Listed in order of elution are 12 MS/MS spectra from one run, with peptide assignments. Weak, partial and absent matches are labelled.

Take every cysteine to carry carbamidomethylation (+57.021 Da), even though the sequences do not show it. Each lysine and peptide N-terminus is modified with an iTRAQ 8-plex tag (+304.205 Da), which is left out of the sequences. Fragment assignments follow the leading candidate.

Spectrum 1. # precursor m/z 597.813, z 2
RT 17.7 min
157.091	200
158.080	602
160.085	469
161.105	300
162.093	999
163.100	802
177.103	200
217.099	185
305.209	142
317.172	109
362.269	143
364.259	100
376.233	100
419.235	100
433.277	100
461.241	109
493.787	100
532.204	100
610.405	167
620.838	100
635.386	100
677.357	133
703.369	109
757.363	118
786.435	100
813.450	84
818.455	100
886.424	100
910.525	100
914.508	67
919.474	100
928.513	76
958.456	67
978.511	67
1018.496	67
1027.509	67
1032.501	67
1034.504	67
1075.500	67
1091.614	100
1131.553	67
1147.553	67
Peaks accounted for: no assignments
Ranking: not identified

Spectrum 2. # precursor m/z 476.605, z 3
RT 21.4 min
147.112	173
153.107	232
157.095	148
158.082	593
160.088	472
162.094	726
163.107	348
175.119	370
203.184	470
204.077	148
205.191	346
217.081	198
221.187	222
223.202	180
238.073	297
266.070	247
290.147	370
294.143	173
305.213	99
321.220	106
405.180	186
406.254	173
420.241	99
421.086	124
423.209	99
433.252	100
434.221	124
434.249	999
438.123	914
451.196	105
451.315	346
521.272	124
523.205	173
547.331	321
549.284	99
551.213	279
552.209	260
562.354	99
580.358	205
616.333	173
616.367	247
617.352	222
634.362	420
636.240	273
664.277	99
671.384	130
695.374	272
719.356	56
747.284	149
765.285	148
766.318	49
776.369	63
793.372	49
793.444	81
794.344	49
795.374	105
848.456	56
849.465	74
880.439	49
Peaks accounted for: b1 at 434.249 | b3 at 634.362 | y1 at 451.315 | b2 at 547.331 | y3 at 695.374 | y2 at 580.358 | a1 at 406.254 | b5 at 848.456
Ranking:
  EISVDEK (80%)
  none of these (20%)

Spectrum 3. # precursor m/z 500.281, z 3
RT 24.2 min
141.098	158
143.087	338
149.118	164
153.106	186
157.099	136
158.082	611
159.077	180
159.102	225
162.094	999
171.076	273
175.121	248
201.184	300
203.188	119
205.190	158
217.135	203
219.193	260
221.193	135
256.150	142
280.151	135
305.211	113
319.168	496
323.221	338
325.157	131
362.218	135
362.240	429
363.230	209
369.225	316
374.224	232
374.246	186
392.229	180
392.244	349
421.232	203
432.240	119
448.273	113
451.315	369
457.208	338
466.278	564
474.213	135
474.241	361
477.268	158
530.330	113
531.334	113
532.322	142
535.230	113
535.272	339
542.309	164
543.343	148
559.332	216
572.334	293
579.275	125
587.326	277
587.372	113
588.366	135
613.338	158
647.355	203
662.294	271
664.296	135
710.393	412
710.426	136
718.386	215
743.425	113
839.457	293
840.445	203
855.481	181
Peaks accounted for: y4 at 466.278 | y6 at 710.393 | b1 at 392.244 | y3 at 369.225 | b3-H2O at 572.334 | y1 at 175.121 | y5 at 613.338 | intact tag at 305.211
Ranking:
  SPTQAPFPPPR (75%)
  none of these (25%)

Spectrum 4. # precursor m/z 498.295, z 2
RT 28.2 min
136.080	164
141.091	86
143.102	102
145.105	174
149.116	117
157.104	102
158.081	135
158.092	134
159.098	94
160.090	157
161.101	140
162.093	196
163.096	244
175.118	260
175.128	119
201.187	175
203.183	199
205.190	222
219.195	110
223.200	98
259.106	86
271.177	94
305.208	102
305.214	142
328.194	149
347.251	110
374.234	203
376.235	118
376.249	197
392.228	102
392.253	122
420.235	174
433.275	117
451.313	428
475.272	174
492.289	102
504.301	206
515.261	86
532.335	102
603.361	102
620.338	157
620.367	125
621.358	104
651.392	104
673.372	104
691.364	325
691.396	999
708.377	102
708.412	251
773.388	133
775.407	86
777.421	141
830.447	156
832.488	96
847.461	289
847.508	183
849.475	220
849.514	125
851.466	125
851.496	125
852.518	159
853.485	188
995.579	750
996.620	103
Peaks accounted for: y1 at 175.118 | b5 at 708.412 | b3 at 504.301 | b1 at 376.249 | y4-NH3 at 475.272 | y3-NH3 at 328.194 | intact tag at 305.214 | y1-NH3 at 158.092 | b2 at 433.275 | y4 at 492.289 | y2-NH3 at 271.177
Ranking:
  AGAFGLR (65%)
  none of these (35%)

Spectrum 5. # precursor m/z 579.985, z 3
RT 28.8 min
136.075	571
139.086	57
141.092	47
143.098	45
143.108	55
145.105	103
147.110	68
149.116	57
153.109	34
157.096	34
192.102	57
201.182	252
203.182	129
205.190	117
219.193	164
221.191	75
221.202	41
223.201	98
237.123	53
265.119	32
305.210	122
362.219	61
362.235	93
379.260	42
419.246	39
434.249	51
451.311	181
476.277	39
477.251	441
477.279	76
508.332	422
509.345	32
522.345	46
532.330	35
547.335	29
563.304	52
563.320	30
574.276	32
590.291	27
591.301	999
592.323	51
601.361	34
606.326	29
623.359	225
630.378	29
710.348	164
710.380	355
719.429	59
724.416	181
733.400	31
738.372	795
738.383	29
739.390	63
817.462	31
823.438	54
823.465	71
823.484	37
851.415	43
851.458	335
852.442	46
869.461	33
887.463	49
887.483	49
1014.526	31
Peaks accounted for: imm(Y) at 136.075 | y2 at 508.332 | y3 at 623.359 | y1 at 451.311 | y4 at 724.416 | intact tag at 305.210 | prec++ at 869.461 | b5 at 1014.526 | y3-NH3 at 606.326
Ranking:
  RYQFDTDGK (40%)
  none of these (60%)

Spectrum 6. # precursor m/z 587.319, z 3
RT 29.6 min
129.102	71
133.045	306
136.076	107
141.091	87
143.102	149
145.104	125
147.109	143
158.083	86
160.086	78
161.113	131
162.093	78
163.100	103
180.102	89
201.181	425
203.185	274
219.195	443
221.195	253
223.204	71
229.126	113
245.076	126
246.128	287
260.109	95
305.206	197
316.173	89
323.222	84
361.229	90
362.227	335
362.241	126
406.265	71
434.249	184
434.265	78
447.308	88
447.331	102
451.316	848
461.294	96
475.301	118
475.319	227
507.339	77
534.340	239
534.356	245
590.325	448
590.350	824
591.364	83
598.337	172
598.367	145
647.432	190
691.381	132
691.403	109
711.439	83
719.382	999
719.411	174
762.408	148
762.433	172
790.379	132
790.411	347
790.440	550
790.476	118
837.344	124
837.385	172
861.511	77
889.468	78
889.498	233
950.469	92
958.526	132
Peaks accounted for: y1 at 451.316 | a3 at 534.356 | b2 at 475.319 | b5 at 762.433 | b1 at 362.241 | b4 at 691.403 | a2 at 447.331
Ranking:
  GISEAGFLDDK (30%)
  none of these (70%)

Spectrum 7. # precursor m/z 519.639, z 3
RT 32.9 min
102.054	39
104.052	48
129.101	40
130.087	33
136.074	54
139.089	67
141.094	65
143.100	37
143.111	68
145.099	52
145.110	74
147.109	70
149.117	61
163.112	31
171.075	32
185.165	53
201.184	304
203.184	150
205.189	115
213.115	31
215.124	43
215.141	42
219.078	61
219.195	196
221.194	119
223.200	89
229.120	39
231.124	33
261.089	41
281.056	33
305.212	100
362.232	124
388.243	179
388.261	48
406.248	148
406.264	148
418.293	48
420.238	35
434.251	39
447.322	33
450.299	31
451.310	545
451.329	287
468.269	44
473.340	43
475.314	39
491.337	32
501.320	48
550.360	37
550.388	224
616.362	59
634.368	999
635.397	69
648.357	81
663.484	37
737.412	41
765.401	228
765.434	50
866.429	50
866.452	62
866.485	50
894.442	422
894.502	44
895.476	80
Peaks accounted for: b3 at 634.368 | y1 at 451.310 | b5 at 894.442 | b4 at 765.401 | y2 at 550.388 | y4-NH3++ at 388.243 | b1 at 406.264 | intact tag at 305.212 | a5 at 866.452 | b3-H2O at 616.362 | imm(M) at 104.052 | internal-ME at 261.089 | a4 at 737.412 | imm(E) at 102.054 | y3 at 663.484
Ranking:
  TIDMELVK (80%)
  none of these (20%)

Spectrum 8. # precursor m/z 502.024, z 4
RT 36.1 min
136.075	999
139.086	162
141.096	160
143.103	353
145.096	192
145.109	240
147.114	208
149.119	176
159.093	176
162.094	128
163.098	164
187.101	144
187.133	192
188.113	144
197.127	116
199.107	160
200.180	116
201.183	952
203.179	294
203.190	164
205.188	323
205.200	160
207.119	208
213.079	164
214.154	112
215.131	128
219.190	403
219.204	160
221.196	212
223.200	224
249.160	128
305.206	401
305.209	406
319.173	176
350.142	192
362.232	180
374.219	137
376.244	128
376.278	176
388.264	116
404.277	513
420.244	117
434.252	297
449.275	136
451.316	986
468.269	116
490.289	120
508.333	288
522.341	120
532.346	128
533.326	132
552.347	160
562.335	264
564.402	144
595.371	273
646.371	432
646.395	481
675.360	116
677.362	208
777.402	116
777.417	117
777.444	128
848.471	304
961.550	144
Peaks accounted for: imm(Y) at 136.075 | y1 at 451.316 | b1 at 404.277 | b3 at 646.371 | intact tag at 305.209 | b5 at 848.471 | y2 at 508.333 | y3 at 595.371 | a1 at 376.278 | b6 at 961.550 | b2 at 532.346 | b4 at 777.417
Ranking:
  VQNMALYADVSGK picked at isotope +1 (80%)
  none of these (20%)

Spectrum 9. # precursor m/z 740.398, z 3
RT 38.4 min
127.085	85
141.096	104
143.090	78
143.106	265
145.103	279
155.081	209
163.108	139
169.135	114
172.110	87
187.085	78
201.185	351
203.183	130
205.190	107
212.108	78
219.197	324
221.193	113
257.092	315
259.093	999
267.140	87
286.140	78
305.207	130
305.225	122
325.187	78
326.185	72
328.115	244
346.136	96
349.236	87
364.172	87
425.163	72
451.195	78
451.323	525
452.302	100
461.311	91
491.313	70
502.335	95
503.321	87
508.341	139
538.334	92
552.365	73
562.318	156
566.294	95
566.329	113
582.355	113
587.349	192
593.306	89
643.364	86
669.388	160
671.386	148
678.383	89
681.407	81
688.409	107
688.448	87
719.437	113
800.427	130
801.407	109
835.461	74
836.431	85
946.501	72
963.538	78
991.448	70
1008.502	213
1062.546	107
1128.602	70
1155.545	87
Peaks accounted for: no assignments
Ranking: unknown

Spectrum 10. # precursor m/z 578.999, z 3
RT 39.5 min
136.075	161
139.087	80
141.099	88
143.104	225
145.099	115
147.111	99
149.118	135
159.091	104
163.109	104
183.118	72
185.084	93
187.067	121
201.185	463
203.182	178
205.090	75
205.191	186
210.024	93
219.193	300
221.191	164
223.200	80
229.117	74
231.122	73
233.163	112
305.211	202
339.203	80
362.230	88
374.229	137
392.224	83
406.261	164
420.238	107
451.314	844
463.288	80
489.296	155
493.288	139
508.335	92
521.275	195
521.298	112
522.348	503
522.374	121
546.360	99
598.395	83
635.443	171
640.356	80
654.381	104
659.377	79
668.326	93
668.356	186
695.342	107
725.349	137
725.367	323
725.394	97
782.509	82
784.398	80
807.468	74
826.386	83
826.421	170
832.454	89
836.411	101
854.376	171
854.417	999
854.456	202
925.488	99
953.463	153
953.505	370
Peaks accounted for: b5 at 854.417 | y1 at 451.314 | y2 at 522.348 | b6 at 953.505 | b4 at 725.367 | intact tag at 305.211 | b3 at 668.356 | y3 at 635.443 | a5 at 826.421 | a2 at 493.288 | b2 at 521.298 | b5-H2O at 836.411 | a6 at 925.488 | y4 at 782.509 | a3 at 640.356
Ranking:
  SEFGEVFLAK (98%)
Elemental formula: C67[13C]14H127N17[15N]2O22
Monoisotopic mass: 1733.9813 Da
Intensity explained: 42%
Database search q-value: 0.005

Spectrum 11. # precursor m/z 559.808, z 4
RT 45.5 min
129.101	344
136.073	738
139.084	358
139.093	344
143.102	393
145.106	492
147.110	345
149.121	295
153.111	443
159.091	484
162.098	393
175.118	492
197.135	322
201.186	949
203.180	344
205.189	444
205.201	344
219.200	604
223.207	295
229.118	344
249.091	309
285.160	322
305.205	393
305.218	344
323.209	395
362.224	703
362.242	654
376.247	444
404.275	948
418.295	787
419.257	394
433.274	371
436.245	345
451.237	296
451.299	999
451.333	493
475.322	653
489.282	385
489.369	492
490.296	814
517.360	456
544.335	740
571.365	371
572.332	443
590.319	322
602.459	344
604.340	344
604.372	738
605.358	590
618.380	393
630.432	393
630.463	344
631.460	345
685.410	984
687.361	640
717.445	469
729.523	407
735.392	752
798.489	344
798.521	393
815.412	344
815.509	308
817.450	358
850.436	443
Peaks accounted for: b1 at 418.295 | y1 at 175.118 | a2 at 489.369 | b2 at 517.360 | b4++ at 376.247 | y4 at 489.282 | b12++ at 817.450 | y7 at 815.412
Ranking:
  IVPHICNLLGDPNSQVR (40%)
  none of these (60%)

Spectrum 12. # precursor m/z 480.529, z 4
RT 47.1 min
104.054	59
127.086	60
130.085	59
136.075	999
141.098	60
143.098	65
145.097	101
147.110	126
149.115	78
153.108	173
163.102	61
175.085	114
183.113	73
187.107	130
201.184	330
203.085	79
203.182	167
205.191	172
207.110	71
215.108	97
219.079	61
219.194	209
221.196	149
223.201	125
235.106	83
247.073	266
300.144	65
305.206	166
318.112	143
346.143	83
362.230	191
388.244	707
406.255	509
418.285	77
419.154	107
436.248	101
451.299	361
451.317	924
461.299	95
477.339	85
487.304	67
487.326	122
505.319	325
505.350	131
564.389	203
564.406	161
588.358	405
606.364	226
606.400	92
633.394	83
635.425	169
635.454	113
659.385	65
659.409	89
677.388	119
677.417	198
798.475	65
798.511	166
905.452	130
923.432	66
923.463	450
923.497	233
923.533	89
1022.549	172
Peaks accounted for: no assignments
Ranking: unknown

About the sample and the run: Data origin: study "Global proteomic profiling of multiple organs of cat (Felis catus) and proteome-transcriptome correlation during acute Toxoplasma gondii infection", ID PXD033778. The sample derives from Felis catus. Recorded for this sample: time: 7 days post-infection. Cleavage enzyme: trypsin. MS/MS acquired on TripleTOF 5600.